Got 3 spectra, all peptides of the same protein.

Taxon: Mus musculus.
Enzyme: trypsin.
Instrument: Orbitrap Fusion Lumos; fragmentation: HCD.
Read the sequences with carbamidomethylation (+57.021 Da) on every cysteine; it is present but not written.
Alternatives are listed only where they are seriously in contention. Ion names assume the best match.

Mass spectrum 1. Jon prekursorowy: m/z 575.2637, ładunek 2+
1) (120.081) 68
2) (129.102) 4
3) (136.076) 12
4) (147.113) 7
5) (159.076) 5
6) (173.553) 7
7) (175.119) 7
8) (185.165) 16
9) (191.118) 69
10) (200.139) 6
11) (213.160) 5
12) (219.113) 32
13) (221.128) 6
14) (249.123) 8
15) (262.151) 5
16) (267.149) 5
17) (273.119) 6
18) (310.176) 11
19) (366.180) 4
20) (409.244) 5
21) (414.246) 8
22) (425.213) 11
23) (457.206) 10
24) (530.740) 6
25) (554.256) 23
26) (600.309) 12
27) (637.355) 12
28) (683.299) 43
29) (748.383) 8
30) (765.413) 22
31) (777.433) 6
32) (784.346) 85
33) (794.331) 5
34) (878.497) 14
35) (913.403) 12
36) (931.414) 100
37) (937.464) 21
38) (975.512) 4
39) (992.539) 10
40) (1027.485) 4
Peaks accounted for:
175.119 → y1 +R
262.151 → y2 +S
425.213 → y3 +Y
554.256 → y4 +E
683.299 → y5 +E
784.346 → y6 +T
931.414 → y7 +F
219.113 → b2 +AF
366.180 → b3 +F
913.403 → y7-H2O
457.206 → y7-H2O++
530.740 → y8-H2O++
191.118 → a2
221.128 → internal-FT-CO
249.123 → internal-FT
120.081 → F immonium
136.076 → Y immonium
Putative IDs:
- AFFTEEYSR - 0.99

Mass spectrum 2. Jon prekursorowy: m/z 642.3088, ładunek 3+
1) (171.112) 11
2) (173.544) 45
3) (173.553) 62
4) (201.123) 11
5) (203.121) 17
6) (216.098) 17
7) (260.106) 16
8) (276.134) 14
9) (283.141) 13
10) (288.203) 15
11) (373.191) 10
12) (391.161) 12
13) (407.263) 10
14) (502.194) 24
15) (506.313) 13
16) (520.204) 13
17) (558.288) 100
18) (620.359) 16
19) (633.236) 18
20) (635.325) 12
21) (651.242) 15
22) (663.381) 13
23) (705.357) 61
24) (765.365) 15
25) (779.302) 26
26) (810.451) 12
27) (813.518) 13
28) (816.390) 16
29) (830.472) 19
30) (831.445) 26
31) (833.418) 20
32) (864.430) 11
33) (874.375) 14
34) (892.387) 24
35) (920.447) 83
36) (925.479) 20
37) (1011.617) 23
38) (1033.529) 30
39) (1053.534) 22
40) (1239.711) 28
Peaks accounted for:
558.288 → y5
705.357 → y6 +F
833.418 → y7 +Q
920.447 → y8 +S
1033.529 → y9 +L
520.204 → b4
651.242 → b5 +M
779.302 → b6 +Q
892.387 → b7 +L
816.390 → y7-NH3
502.194 → b4-H2O
633.236 → b5-H2O
874.375 → b7-H2O
201.123 → internal-LS
216.098 → internal-SQ
260.106 → internal-QM
276.134 → internal-FQ
283.141 → internal-PNA
373.191 → internal-MQL
391.161 → internal-DFQ
Putative IDs:
- EDFQMQLLSQFPNAEK - 0.99

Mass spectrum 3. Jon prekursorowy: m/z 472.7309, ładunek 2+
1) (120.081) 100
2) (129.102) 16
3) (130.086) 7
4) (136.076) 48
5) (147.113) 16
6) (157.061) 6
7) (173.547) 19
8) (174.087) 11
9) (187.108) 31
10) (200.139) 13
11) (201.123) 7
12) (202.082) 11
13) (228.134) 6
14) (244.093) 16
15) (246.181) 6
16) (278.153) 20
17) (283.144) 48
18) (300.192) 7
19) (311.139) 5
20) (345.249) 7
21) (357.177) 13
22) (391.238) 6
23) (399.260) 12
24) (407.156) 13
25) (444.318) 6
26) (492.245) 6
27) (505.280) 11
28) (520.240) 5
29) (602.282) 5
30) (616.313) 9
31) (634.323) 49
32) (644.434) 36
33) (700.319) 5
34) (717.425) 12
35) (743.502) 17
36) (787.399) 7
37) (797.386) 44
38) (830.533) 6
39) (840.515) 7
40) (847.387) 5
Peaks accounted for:
147.113 → y1 +K
278.153 → y2 +M
391.238 → y3 +I
505.280 → y4 +N
634.323 → y5 +E
797.386 → y6 +Y
311.139 → b2 +FY
129.102 → y1-H2O
130.086 → y1-NH3
616.313 → y5-H2O
283.144 → a2
200.139 → internal-NI-CO
228.134 → internal-NI
244.093 → internal-EN
357.177 → internal-ENI
407.156 → internal-YEN
520.240 → internal-YENI
120.081 → F immonium
136.076 → Y immonium
Putative IDs:
- FYENIMK - 0.99

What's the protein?
Dedicator of cytokinesis protein 2 (Dock2, Q8C3J5).